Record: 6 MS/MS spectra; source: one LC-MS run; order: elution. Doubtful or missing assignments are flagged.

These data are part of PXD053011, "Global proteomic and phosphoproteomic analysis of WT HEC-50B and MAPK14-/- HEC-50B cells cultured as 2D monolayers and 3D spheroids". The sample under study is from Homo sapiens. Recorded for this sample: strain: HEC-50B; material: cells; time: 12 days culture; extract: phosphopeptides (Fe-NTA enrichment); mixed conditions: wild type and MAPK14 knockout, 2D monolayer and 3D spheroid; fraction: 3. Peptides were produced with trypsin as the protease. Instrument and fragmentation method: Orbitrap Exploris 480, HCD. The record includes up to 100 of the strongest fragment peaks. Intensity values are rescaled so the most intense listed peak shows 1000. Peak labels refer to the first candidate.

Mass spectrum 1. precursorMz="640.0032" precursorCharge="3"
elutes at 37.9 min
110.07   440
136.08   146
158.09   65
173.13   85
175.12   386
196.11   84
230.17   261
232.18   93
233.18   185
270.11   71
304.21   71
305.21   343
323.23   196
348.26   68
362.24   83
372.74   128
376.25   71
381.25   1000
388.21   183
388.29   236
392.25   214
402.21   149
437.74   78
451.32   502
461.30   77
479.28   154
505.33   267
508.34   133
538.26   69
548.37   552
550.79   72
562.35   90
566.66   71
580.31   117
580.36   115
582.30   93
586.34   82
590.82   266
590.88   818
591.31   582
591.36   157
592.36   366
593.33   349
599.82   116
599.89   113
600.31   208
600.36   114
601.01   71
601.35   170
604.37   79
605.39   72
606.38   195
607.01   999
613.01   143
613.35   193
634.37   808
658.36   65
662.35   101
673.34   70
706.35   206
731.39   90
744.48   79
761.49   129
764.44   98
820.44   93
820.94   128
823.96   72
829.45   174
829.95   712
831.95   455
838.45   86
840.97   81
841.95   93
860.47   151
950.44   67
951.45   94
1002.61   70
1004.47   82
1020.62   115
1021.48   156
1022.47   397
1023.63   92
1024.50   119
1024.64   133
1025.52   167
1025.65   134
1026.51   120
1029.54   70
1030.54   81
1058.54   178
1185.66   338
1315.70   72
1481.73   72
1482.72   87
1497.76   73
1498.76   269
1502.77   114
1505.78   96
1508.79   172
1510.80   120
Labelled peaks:
| m/z | ion |
|---|---|
| 381.25 | y4^2+ |
| 607.01 | p-98^3+ |
| 634.37 | b3 |
| 175.12 | y1 |
| 593.33 | y8-98^2+ |
| 305.21 | tag ion |
| 1185.66 | y8-98 |
| 505.33 | b2 |
| 392.25 | b1 |
| 606.38 | a3 |
| 1058.54 | b7-98 |
| 860.47 | b5 |
| 761.49 | y4 |
| 372.74 | y4-17^2+ |
| 744.48 | y4-17 |
| 304.21 | y2^2+ |
| 158.09 | y1-17 |
Proposed sequence: (+304.21)-SLEPEES(+79.97)PGK(+304.21)R via the M+1 peak
Assignment confidence: 99%
Bond coverage: 7 of 10

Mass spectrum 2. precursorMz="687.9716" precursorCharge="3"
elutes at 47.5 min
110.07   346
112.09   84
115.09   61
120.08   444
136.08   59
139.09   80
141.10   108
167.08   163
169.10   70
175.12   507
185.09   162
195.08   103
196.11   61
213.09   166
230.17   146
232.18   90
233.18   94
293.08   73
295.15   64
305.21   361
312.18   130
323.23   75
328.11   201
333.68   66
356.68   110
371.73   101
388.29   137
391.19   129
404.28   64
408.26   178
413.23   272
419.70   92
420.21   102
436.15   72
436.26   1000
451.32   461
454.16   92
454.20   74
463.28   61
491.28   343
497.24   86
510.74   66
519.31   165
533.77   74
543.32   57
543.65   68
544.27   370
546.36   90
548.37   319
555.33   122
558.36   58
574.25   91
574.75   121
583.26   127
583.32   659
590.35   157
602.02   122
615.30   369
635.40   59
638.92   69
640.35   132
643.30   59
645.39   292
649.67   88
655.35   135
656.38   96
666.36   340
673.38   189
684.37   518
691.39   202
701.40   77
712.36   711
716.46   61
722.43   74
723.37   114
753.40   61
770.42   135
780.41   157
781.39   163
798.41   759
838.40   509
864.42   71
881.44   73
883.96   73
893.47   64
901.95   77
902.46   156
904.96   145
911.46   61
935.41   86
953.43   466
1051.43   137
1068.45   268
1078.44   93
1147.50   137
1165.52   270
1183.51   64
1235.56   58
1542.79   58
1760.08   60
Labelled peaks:
| m/z | ion |
|---|---|
| 436.26 | b1 |
| 798.41 | b4 |
| 712.36 | y6 |
| 583.32 | b2 |
| 684.37 | b3 |
| 838.40 | y8-98 |
| 175.12 | y1 |
| 953.43 | y9-98 |
| 120.08 | imm F |
| 544.27 | y4 |
| 615.30 | y5 |
| 305.21 | tag ion |
| 110.07 | imm H |
| 666.36 | b3-18 |
| 413.23 | y3 |
| 1165.52 | b8-17 |
| 1068.45 | y10-98 |
| 328.11 | int PDN(+0.98) |
| 408.26 | a1 |
| 213.09 | int PD |
| 781.39 | b4-17 |
| 185.09 | int PD-28 |
| 780.41 | b4-18 |
| 770.42 | a4 |
| 312.18 | y2 |
| 391.19 | y7-98^2+ |
| 583.26 | y11-98^2+ |
| 555.33 | a2 |
| 356.68 | y6^2+ |
| 141.10 | int PA-28 |
| 420.21 | y8-98^2+ isotope |
| 656.38 | a3 |
| 419.70 | y8-98^2+ |
| 112.09 | imm R-17 |
| 169.10 | int PA |
| 295.15 | y2-17 |
Proposed sequence: (+304.21)-MFTNPDN(+0.98)GS(+79.97)PAMTHR via the M+1 peak
Assignment confidence: 90%
Bond coverage: 10 of 14

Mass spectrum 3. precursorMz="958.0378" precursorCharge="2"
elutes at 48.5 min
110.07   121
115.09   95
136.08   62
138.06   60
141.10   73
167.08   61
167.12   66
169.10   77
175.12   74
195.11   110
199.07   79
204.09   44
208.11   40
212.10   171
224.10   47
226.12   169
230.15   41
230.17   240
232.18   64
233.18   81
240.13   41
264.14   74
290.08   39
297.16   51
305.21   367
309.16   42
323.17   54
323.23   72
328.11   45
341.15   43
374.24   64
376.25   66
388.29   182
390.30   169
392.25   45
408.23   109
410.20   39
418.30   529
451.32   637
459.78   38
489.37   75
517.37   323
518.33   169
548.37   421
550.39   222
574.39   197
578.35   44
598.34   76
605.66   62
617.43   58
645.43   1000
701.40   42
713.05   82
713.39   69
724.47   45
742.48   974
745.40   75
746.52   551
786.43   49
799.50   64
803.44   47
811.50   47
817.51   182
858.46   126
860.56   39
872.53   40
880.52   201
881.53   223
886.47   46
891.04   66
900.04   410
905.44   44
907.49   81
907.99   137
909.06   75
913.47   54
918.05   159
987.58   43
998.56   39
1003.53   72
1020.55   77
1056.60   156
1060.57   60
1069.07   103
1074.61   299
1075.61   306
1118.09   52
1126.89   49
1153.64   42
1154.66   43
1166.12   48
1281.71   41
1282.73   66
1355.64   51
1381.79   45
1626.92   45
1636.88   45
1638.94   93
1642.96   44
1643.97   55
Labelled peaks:
| m/z | ion |
|---|---|
| 645.43 | b4 |
| 742.48 | y4 |
| 451.32 | y1 |
| 418.30 | b1 |
| 548.37 | y2 |
| 305.21 | tag ion |
| 517.37 | b2 |
| 1075.61 | b9-98 isotope |
| 1074.61 | b9-98 |
| 574.39 | b3 |
| 817.51 | b6 |
| 390.30 | a1 |
| 489.37 | a2 |
| 799.50 | b6-18 |
| 617.43 | a4 |
| 811.50 | y5-98 |
| 724.47 | y4-18 |
| 987.58 | b8-18 |
Proposed sequence: (+304.21)-LVGATATSS(+79.97)PPPK(+304.21) via the M+1 peak
Assignment confidence: 80%
Alternative assignments: (+304.21)-LVGATATS(+79.97)SPPPK(+304.21) via the M+1 peak [15%]

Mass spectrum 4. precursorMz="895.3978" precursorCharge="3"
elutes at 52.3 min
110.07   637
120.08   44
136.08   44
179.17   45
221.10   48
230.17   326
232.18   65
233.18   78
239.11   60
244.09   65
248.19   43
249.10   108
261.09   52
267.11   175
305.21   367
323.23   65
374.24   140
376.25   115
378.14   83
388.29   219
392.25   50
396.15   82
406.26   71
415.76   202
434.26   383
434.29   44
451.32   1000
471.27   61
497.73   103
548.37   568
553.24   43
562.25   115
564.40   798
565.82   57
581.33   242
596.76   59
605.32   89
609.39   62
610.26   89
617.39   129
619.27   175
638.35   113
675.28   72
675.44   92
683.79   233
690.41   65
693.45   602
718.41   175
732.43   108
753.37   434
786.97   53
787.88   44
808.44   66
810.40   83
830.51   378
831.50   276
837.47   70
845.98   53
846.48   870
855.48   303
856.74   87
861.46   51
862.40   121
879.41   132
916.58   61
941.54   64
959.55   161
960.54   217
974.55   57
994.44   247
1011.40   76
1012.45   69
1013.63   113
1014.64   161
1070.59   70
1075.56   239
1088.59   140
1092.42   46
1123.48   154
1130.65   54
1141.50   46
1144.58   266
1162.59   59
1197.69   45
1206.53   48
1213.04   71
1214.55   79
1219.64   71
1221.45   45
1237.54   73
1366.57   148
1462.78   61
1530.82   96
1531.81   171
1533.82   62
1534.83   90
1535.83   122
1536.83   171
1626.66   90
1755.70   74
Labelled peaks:
| m/z | ion |
|---|---|
| 451.32 | y1 |
| 564.40 | y2 |
| 110.07 | imm H |
| 693.45 | y3 |
| 753.37 | b4 |
| 434.26 | b1 |
| 830.51 | y4 |
| 305.21 | tag ion |
| 994.44 | b7-98 |
| 581.33 | b2 |
| 415.76 | y4^2+ |
| 267.11 | int EH |
| 959.55 | y5 |
| 1123.48 | b8-98 |
| 1366.57 | b10-98 |
| 1088.59 | y6 |
| 879.41 | b6-98 |
| 862.40 | p-98^3+ |
| 638.35 | b3 |
| 249.10 | int EH-18 |
| 675.44 | y3-18 |
| 1626.66 | b12-98 |
| 810.40 | b5 |
| 378.14 | int EEH-18 |
| 396.15 | int EEH |
| 1011.40 | b15-98^2+ |
| 1755.70 | b13-98 |
| 1237.54 | b9-98 |
| 1219.64 | y7 |
| 406.26 | a1 |
| 1070.59 | y6-18 |
| 244.09 | int EN |
| 941.54 | y5-18 |
| 471.27 | y5-18^2+ |
| 239.11 | int EH-28 |
| 261.09 | int EM |
| 1092.42 | b7 |
| 120.08 | imm F |
| 434.29 | y1-17 |
Proposed sequence: (+304.21)-EFGDGS(+79.97)DENEMEEHELK(+304.21) via the M+1 peak
Assignment confidence: 99%
Bond coverage: 13 of 16

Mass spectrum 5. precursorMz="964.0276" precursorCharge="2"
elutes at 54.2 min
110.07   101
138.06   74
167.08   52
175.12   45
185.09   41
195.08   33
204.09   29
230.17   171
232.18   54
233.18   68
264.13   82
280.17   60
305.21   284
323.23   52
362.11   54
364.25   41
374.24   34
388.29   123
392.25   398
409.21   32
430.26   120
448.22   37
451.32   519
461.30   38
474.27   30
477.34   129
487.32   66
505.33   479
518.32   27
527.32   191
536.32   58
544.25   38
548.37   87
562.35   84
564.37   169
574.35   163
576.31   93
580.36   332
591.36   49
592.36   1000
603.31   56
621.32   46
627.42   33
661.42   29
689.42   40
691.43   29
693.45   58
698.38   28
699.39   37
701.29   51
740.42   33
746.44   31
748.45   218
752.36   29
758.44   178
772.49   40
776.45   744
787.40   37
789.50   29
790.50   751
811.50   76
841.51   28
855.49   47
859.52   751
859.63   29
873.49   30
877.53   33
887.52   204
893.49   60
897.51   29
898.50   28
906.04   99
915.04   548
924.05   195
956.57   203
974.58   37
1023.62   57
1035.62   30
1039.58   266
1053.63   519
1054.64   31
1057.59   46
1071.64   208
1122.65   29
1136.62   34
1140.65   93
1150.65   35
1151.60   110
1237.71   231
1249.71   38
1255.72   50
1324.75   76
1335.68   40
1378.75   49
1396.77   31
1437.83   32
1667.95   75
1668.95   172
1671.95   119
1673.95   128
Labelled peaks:
| m/z | ion |
|---|---|
| 592.36 | b3 |
| 859.52 | y5-98 |
| 790.50 | y4 |
| 776.45 | b5 |
| 915.04 | p-98^2+ |
| 451.32 | y1 |
| 1053.63 | y7-98 |
| 505.33 | b2 |
| 392.25 | b1 |
| 580.36 | y2 |
| 305.21 | tag ion |
| 1039.58 | b8-98 |
| 1237.71 | y9-98 |
| 748.45 | a5 |
| 956.57 | y6-98 |
| 527.32 | y7-98^2+ |
| 758.44 | b5-18 |
| 564.37 | a3 |
| 574.35 | b3-18 |
| 477.34 | a2 |
| 1151.60 | y7 |
| 576.31 | y7^2+ |
| 1140.65 | y8-98 |
| 562.35 | y2-18 |
| 1324.75 | y10-98 |
| 487.32 | b2-18 |
| 693.45 | y3 |
| 362.11 | int PPS(+79.97) |
| 167.08 | int SP-18 |
| 701.29 | int PPS(+79.97)PLE |
| 1378.75 | b11-98 |
| 855.49 | b6-18 |
| 364.25 | a1 |
| 185.09 | int SP |
| 772.49 | y4-18 |
| 689.42 | b4 |
| 1335.68 | y9 |
| 1249.71 | b10-98 |
| 1136.62 | b9-98 |
| 1437.83 | y11-98 |
| 873.49 | b6 |
| 661.42 | a4 |
Proposed sequence: (+304.21)-SLSPSPPS(+79.97)PLEK(+304.21)
Assignment confidence: 99%
Bond coverage: 10 of 11

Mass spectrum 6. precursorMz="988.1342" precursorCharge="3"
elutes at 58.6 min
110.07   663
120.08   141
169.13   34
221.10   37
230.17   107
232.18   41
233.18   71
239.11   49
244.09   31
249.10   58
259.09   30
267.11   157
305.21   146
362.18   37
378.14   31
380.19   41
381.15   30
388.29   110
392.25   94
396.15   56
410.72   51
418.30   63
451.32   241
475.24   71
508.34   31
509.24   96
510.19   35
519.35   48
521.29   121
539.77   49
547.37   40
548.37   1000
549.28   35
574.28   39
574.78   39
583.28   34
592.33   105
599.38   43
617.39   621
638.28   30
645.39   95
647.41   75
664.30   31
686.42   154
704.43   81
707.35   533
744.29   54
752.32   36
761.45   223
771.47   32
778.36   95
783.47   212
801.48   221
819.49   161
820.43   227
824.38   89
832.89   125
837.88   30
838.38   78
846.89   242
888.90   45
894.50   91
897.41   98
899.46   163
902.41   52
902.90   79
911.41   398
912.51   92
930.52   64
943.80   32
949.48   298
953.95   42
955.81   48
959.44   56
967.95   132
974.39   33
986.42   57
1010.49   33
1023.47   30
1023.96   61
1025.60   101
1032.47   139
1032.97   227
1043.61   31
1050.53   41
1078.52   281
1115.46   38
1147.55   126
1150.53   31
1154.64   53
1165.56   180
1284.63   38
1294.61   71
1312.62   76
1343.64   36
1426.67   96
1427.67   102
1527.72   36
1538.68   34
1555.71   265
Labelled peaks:
| m/z | ion |
|---|---|
| 548.37 | y2 |
| 110.07 | imm H |
| 617.39 | y3-98 |
| 707.35 | b4 |
| 911.41 | b13^2+ |
| 949.48 | b6 |
| 1078.52 | b7 |
| 1555.71 | b11 |
| 846.89 | b12^2+ |
| 451.32 | y1 |
| 1032.97 | b15^2+ isotope |
| 820.43 | b5 |
| 801.48 | y5-98 |
| 1165.56 | b8 |
| 899.46 | y5 |
| 267.11 | int EH |
| 305.21 | tag ion |
| 120.08 | imm F |
| 1032.47 | b15^2+ |
| 967.95 | b14^2+ |
| 1147.55 | b8-18 |
| 521.29 | b2 |
| 592.33 | b3 |
| 1427.67 | b10 isotope |
| 1426.67 | b10 |
| 509.24 | int EHEL |
| 392.25 | b1 |
| 704.43 | y4-98 |
| 902.90 | b13-17^2+ |
| 838.38 | b12-17^2+ |
| 1312.62 | b9 |
| 1294.61 | b9-18 |
| 930.52 | y6-98 |
| 1023.96 | b15-17^2+ |
| 249.10 | int EH-18 |
| 959.44 | b14-17^2+ |
| 396.15 | int EHE |
| 902.41 | b13-18^2+ |
| 239.11 | int EH-28 |
| 1050.53 | a7 |
| 380.19 | int HEL |
| 1284.63 | a9 |
| 362.18 | int HEL-18 |
| 1527.72 | a11 |
| 510.19 | int NEHE |
| 1538.68 | b11-17 |
| 1010.49 | y6-18 |
| 378.14 | int EHE-18 |
| 1043.61 | y7-98 |
| 244.09 | int NE |
| 381.15 | int NEH |
| 837.88 | b12-18^2+ |
| 1023.47 | b15-18^2+ |
| 259.09 | int EE |
Proposed sequence: (+304.21)-SEADLEESFNEHELEPSS(+79.97)PK(+304.21)
Assignment confidence: 95%
Bond coverage: 17 of 19